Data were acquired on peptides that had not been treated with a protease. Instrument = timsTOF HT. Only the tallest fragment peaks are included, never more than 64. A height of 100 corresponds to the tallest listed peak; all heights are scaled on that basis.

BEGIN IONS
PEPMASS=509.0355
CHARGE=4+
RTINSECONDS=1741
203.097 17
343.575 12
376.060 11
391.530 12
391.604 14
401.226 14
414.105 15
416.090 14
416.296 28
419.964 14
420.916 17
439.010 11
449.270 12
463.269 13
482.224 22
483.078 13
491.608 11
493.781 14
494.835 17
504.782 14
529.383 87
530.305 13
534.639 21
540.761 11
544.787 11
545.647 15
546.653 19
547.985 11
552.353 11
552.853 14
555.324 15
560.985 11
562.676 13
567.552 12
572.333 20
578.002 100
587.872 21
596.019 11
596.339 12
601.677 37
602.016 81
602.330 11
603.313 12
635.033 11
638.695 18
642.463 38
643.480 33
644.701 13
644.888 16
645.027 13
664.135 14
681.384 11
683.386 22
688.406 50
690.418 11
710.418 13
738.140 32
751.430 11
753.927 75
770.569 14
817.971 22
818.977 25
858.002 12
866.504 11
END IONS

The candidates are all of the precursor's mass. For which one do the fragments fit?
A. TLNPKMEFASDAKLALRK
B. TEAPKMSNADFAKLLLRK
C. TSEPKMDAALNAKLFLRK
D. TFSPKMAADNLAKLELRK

Option B.

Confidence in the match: 99%
Matched peaks:
ion	m/z
y3	416.296
y8 2+	494.835
precursor-NH3 4+	504.782
y4	529.383
y14 3+	545.647
y9 2+	552.353
y9 2+ isotope	552.853
y15 3+	578.002
y10 2+	587.872
y16 3+	601.677
y5	642.463
y17 3+	644.701
y11 2+	644.888
y12 2+	688.406
y13 2+	753.927
y6	770.569
y14 2+	817.971
y15-NH3 2+	858.002
y15 2+	866.504